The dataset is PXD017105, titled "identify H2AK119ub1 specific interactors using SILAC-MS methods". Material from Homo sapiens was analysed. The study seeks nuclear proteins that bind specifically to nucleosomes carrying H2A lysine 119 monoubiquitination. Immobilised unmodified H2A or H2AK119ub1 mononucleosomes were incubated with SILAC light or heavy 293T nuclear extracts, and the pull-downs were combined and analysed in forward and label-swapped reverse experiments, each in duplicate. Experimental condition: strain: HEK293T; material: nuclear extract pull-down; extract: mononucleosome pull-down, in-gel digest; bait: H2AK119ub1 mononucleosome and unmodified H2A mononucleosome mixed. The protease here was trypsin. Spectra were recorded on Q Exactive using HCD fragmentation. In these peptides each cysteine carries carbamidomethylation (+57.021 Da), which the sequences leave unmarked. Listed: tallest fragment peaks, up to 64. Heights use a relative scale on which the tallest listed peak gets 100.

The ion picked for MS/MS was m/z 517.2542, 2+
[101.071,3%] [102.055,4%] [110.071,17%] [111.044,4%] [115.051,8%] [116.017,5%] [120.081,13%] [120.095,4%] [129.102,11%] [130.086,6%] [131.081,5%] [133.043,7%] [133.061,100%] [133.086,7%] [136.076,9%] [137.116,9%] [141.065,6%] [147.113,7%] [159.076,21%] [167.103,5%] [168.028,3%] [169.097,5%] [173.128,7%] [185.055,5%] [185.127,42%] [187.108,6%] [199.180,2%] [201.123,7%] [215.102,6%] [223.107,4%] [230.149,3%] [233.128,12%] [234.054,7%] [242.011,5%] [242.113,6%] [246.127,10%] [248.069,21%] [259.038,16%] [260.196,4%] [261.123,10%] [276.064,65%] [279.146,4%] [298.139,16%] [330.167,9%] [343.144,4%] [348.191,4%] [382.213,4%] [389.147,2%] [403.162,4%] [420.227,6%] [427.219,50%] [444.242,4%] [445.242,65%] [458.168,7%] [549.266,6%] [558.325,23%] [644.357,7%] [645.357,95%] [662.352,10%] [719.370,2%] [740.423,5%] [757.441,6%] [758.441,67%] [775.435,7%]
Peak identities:
  185.127 y1
  348.191 y2
  445.242 y3
  558.325 y4
  645.357 y5
  758.441 y6
  276.064 b2
  389.147 b3
  458.168 b4-H2O
  248.069 a2
  173.128 int. LS-CO
  201.123 int. LS
  233.128 int. PY-CO
  261.123 int. PY
  133.043 C(cam) immonium
  136.076 Y immonium
Likeliest peptide: DCLSIPYR(+10)
Probability correct: 0.99
Calculated mass: 1032.4938 Da | Precursor mass error: +0.1 ppm | Matched intensity: 49% | Backbone bonds with an ion: 6 of 7 | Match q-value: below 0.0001 | Species: Homo sapiens | Precursor neutral mass: 1032.494 Da | Residues the ladder does not order: D1-C2